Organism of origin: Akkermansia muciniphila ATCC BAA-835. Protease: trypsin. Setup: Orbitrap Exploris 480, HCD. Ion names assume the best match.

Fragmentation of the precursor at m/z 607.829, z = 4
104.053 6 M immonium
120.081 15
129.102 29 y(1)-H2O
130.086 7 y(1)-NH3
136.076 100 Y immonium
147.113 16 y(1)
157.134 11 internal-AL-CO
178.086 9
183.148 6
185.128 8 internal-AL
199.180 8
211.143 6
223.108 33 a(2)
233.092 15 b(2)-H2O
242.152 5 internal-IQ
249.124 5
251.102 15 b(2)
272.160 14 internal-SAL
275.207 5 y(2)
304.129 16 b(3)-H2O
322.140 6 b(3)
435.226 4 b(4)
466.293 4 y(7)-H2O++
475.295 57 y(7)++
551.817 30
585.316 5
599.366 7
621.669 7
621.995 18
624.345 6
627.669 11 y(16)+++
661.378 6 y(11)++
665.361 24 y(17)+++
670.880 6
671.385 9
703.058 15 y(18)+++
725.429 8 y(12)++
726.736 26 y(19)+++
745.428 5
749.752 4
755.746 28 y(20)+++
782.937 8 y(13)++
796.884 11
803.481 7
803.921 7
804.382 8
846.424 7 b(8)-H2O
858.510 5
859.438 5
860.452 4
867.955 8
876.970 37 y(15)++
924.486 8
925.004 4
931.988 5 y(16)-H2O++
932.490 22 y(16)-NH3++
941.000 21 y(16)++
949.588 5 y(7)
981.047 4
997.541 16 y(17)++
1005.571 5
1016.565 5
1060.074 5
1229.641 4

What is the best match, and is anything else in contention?
YSALIQGMDKSLGDIREYLKK (99%)